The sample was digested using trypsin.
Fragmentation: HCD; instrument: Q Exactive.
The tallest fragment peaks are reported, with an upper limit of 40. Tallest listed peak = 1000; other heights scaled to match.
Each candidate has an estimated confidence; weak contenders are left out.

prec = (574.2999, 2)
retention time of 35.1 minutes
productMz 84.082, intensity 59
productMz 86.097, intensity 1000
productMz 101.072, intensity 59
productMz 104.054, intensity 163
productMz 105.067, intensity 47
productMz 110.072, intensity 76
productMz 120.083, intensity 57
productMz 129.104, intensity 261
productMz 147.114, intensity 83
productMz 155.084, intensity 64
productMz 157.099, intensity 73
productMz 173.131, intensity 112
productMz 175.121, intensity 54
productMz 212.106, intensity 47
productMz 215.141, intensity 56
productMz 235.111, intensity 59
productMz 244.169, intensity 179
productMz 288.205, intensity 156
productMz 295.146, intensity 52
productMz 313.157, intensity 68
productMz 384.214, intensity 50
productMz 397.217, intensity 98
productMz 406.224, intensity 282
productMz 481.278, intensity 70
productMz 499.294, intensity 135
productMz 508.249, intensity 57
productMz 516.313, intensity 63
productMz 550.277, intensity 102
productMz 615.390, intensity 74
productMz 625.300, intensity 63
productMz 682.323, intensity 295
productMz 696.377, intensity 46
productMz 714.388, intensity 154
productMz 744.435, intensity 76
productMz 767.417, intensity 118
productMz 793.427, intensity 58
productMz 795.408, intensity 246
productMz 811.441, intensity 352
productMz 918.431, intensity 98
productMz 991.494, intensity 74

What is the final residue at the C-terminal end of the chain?
The residue is arginine (R).

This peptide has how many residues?
Number of residues: 10.

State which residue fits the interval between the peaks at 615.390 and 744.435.
Spacing 129.045 -> glutamate (E), residue mass 129.043.

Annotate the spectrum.
175.121 y1 +R, 288.205 y2 +L, 516.313 y4 +ID, 615.390 y5 +V, 744.435 y6 +E, 991.494 y8 +SC[+57.0215], 157.099 b2 +GV, 499.294 y4-NH3, 129.104 a2, 86.097 imm(L/I)

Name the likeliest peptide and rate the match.
GVSC[+57.0215]EVIDLR
Chance of being right: 0.99

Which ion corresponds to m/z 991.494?
The signal at m/z 991.494 corresponds to y8, namely the last 8 residues (SCEVIDLR), charge 1+.

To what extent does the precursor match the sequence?
Compared with the calculated m/z (574.2924), the error amounts to +13.0 ppm.

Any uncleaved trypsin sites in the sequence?
No, none.